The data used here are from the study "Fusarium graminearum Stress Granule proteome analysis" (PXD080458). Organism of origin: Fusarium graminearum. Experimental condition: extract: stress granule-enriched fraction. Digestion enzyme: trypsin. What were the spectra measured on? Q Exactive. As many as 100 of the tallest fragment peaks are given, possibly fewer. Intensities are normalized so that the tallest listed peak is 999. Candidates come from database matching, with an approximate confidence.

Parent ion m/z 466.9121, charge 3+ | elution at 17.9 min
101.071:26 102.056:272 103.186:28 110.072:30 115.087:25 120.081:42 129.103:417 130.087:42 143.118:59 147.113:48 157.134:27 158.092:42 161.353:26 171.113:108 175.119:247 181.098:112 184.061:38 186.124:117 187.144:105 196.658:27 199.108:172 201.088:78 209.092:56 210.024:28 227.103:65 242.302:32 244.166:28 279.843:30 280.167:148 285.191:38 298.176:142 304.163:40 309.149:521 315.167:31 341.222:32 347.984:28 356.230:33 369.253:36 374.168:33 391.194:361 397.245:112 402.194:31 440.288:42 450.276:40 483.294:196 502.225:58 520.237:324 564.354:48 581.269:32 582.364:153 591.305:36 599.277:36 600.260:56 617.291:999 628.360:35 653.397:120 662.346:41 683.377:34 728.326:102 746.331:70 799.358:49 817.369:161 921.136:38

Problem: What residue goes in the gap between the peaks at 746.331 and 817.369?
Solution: Gap 71.038: alanine (A), residue mass 71.037.

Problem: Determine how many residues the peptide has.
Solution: 13 residues.

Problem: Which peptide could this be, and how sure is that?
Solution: GKPTVVAEPESER
Match probability: 98%

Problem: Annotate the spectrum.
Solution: Imm-E = 102.056, int. VA-28 = 143.118, y1-17 = 158.092, int. VA = 171.113, y1 = 175.119, int. PT-18 = 181.098, b2 = 186.124, int. PT = 199.108, int. AE = 201.088, int. EP-18 = 209.092, int. EP = 227.103, int. PTV-18 = 280.167, int. PTV = 298.176, y2 = 304.163, y5^2 = 309.149, y3-17 = 374.168, y3 = 391.194, int. PTVV = 397.245, b5 = 483.294, y4-18 = 502.225, y4 = 520.237, b6-18 = 564.354, b6 = 582.364, y5-18 = 599.277, y5-17 = 600.260, y5 = 617.291, b7 = 653.397, y12-18^2 = 662.346, y6-18 = 728.326, y6 = 746.331, y7-18 = 799.358, y7 = 817.369

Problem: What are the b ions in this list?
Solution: b2, b5, b6 and b7.

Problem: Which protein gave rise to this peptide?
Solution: Uncharacterized protein (MDCFG202_LOCUS142894, A0A8H3K2Z1, Gibberella zeae), residues 270 to 282; the same sequence is also encoded elsewhere (other genes: 1).

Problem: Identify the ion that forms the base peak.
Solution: The ion y5 gives the peak at m/z 617.291; it corresponds to the last 5 residues (PESER), charge 1+.

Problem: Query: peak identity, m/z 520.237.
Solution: The peak at m/z 520.237 comes from y4, that is, the last 4 residues (ESER), charge 1+.